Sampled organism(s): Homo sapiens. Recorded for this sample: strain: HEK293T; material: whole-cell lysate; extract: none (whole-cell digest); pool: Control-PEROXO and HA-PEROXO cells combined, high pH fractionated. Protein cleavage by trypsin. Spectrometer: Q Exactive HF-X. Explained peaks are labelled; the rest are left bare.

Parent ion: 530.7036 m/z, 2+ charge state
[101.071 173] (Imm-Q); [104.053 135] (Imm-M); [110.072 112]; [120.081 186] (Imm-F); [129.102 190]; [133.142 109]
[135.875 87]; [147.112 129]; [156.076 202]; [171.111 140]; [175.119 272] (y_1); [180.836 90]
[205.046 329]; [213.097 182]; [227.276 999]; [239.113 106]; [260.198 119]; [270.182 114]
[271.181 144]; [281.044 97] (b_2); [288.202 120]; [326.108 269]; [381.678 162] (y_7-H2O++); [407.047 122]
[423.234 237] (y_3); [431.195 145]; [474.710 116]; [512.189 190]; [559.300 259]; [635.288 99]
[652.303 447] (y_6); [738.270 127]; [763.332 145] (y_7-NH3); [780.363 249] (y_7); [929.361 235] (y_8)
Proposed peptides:
* MC[Methylthio]QGGDFTR, 99%
PTMs: methylthio (MMTS) blocking on C2 | Molecular formula: C41H65N13O14S3 | Precursor error: -0.9 ppm | Bonds covered: 5 of 8 | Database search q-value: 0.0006 | Observed mass: 1059.393 Da | Stretches of unproven order: G4-D6, F7-T8